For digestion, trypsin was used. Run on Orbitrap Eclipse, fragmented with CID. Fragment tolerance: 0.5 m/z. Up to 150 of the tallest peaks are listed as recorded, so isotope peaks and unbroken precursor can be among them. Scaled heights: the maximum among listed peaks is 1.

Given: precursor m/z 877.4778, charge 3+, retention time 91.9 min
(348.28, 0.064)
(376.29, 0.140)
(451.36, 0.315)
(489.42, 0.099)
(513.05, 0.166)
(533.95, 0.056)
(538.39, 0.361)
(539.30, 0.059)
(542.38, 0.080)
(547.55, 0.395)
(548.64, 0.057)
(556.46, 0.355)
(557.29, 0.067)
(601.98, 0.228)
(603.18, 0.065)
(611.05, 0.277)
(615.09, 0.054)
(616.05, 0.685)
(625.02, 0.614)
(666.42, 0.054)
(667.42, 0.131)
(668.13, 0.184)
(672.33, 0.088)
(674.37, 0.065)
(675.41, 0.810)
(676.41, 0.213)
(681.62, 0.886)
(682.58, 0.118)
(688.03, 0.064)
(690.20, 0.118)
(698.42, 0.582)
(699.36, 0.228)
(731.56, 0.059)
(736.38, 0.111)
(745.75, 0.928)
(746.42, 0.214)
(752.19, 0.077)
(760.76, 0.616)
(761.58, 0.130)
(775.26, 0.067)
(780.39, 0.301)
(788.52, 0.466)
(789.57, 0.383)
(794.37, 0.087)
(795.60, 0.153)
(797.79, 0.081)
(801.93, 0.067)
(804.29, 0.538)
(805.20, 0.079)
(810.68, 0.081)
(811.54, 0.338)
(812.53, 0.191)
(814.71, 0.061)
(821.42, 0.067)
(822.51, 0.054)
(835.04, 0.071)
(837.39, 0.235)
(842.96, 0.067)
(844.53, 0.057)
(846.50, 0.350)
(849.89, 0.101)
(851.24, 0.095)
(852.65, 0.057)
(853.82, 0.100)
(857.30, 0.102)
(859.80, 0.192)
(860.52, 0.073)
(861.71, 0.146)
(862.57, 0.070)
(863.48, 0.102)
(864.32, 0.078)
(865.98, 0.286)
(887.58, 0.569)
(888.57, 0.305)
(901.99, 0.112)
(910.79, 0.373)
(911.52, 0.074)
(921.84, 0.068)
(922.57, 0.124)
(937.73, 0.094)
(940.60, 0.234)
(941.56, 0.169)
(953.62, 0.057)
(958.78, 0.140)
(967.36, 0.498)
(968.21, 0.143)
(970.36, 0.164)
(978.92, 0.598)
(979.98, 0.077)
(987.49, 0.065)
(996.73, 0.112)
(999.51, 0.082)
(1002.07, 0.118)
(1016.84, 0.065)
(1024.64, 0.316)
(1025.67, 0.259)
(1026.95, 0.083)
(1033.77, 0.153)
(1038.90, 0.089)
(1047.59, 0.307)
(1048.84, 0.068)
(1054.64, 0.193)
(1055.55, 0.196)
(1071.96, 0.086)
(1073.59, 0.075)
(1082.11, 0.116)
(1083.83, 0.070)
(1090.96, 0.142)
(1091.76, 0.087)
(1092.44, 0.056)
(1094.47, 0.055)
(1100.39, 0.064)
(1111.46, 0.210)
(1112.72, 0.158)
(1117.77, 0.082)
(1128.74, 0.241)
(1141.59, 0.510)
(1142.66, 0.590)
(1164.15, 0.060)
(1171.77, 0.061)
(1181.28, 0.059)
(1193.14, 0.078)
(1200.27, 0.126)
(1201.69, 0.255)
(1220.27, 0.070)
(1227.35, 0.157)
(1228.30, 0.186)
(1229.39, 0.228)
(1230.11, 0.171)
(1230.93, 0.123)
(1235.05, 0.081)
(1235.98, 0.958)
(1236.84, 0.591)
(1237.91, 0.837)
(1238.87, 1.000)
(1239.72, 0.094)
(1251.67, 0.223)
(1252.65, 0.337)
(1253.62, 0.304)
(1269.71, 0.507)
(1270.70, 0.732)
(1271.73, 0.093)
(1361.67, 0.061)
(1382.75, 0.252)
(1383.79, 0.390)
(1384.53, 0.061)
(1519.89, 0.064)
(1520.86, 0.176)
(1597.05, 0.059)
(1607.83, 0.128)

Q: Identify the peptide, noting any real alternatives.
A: (+304.21)-ALADLVHSHIQSNELC(+57.02)SK(+304.21), 99%

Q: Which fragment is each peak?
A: 745.75 is b11(2+) | 681.62 is b10(2+) | 675.41 is b4 | 616.05 is b9-H2O(2+) | 760.76 is y10(2+) | 625.02 is b9(2+) | 978.92 is y14(2+) | 698.42 is y3 | 887.58 is b6 | 804.29 is y11(2+) | 1141.59 is y7 | 1269.71 is y8 | 967.36 is b15(2+) | 788.52 is b5 | 910.79 is b14(2+) | 538.39 is y2 | 556.46 is b8(2+) | 811.54 is y4 | 1024.64 is b7 | 451.36 is y1 | 888.57 is b6 13C | 1025.67 is b7 13C | 1382.75 is y9 | 940.60 is y5 | 699.36 is y3 13C | 1251.67 is y8-H2O | 676.41 is b4 13C | 1054.64 is y6 | 812.53 is y4 13C | 941.56 is y5 13C | 513.05 is b7(2+) | 376.29 is b1 | 489.42 is b2 | 542.38 is b3-H2O | 1519.89 is y10 | 348.28 is a1 | 1361.67 is b10 | 539.30 is y2 13C

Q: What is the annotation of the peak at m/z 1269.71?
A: The ion at m/z 1269.71 is y8, corresponding to the last 8 residues (QSNELCSK), charge 1+.

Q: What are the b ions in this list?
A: b1, b2, b4, b5, b6, b7, b8, b9, b10, b11, b14 and b15.

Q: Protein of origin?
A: Ferrochelatase, mitochondrial (FECH, P22830), residues 380 to 397.